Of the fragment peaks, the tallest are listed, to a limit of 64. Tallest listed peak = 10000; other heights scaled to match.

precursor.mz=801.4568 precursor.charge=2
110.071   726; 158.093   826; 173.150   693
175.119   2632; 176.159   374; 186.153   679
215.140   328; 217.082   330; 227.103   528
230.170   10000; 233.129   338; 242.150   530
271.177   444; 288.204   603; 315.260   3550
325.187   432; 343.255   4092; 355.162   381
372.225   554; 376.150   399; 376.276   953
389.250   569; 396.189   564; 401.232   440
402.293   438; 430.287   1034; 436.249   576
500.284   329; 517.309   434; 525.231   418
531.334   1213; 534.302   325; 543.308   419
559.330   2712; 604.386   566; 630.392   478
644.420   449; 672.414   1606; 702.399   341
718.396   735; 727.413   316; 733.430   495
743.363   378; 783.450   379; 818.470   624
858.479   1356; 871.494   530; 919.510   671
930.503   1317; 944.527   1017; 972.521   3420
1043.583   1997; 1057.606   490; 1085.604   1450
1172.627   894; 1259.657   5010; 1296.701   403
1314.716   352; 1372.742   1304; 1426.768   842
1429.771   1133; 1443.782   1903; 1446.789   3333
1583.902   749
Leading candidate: [TMT6plex]-ISELEGNLQTLR - 99%
Mods: a TMT 6/10/11-plex tag on the N-terminus; Calculated monoisotopic mass: 1600.8987 Da; Intensity explained: 71%; Bond coverage: 11 of 11
Annotation:
158.093  y1-NH3
175.119  y1
215.140  internal-TL
217.082  internal-SE
230.170  whole tag
242.150  internal-LQ
271.177  y2-NH3
288.204  y2
315.260  a1
343.255  b1
372.225  y3-NH3
389.250  y3
401.232  y7 2+
402.293  a2
430.287  b2
500.284  y4-NH3
517.309  y4
531.334  a3
559.330  b3
630.392  y5
644.420  a4
672.414  b4
727.413  y6-NH3
783.450  b5-H2O
858.479  b6
930.503  y8
944.527  a7
972.521  b7
1043.583  y9
1057.606  a8
1085.604  b8
1172.627  y10
1259.657  y11
1296.701  b10-H2O
1314.716  b10

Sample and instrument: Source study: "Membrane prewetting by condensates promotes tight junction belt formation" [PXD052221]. The material is from Canis lupus familiaris. Sample details: strain: MDCK-II. Proteins were subjected to digestion with trypsin. Analysis was carried out on Orbitrap Fusion Lumos.